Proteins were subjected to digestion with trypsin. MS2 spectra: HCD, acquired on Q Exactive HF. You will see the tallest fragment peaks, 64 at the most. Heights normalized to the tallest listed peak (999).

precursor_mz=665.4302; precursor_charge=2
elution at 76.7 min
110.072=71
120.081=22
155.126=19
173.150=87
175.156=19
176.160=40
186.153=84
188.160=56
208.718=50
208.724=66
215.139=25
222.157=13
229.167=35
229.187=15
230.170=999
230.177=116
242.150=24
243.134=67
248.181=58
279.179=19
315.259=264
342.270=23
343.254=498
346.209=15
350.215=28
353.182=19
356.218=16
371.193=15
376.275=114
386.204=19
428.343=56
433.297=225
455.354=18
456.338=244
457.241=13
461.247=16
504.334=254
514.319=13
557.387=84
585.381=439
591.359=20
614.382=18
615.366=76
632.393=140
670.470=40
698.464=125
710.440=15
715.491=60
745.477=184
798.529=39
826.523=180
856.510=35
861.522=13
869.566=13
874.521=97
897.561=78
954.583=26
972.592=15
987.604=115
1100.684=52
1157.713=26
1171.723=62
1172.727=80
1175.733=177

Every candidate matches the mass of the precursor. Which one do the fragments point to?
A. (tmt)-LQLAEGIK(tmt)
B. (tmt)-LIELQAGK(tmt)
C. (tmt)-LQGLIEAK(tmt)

B; (tmt)-LIELQAGK(tmt). Count the b and y ions that match: 4 for A, 14 for B and 4 for C.

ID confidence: confident
Fragment assignments: int. IE-CO = 215.139; cleaved tag = 230.170; int. LQ = 242.150; int. IE = 243.134; a1 = 315.259; b1 = 343.254; int. ELQ-H2O = 353.182; int. IEL = 356.218; int. ELQ = 371.193; y1 = 376.275; a2 = 428.343; y2 = 433.297; b2 = 456.338; y3 = 504.334; a3 = 557.387; b3 = 585.381; y4-H2O = 614.382; y4-NH3 = 615.366; y4 = 632.393; a4 = 670.470; b4 = 698.464; y5 = 745.477; a5 = 798.529; b5 = 826.523; y6-H2O = 856.510; a6 = 869.566; y6 = 874.521; b6 = 897.561; b7 = 954.583; y7 = 987.604